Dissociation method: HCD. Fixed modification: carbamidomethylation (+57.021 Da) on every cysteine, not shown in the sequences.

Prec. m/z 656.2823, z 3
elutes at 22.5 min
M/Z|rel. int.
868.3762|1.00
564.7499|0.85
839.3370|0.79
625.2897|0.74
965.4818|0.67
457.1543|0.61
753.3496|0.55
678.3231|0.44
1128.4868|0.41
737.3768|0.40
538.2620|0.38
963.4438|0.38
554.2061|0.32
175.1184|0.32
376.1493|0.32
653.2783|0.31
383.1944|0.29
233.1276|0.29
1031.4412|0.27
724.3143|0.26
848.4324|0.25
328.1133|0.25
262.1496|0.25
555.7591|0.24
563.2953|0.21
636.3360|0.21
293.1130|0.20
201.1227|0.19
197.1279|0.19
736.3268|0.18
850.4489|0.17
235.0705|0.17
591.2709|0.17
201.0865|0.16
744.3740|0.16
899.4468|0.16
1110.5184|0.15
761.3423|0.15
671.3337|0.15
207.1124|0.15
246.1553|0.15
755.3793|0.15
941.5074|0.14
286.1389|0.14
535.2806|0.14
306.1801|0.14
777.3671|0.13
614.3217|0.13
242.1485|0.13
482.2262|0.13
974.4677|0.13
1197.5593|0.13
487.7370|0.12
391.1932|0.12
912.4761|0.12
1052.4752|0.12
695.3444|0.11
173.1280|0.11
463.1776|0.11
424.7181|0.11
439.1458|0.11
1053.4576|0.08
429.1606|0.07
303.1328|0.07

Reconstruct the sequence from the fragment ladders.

Precursor (3+) at m/z 656.2823: neutral mass 1965.825 Da.

Take water plus a proton (19.018) as the start and read the y series from the C-terminus:
y1 175.1184: +156.1006 = R
y2 262.1496: +87.0312 = S
y3 391.1932: +129.0436 = E
y4 538.2620: +147.0688 = F
y5 625.2897: +87.0277 = S
y6 753.3496: +128.0599 = Q
y7 868.3762: +115.0266 = D
y8 1031.4412: +163.0650 = Y
y9 1128.4868: +97.0456 = P
Last y -> MH+ (whole peptide): 838.35 = an unresolved gap

The b series goes from the N-terminus, and its starting value is a proton (1.007):
b ion 328.1133: +327.1060 = an unresolved gap
b ion 457.1543: +129.0410 = E
b ion 554.2061: +97.0518 = P
b ion 653.2783: +99.0722 = V
b ion 724.3143: +71.0360 = A
b ion 839.3370: +115.0227 = D

These singly charged ions give only part of the sequence: {327.1060}EPVADPYDQSFESR.

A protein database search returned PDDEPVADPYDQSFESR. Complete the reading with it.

The gap of 327.1060 is PDD, calculated 327.107.
Whole peptide: calculated 1965.823 Da, measured 1965.825.

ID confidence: confident
Assigned peaks: 175.1184 = y1, 262.1496 = y2, 391.1932 = y3, 538.2620 = y4, 625.2897 = y5, 753.3496 = y6, 868.3762 = y7, 1031.4412 = y8, 1128.4868 = y9, 564.7499 = y9^2+, 328.1133 = b3, 457.1543 = b4, 554.2061 = b5, 653.2783 = b6, 724.3143 = b7, 839.3370 = b8, 736.3268 = y6-NH3, 439.1458 = b4-H2O, 429.1606 = a4, 197.1279 = internal PV, 286.1389 = internal VAD, 376.1493 = internal DPY, 383.1944 = internal PVAD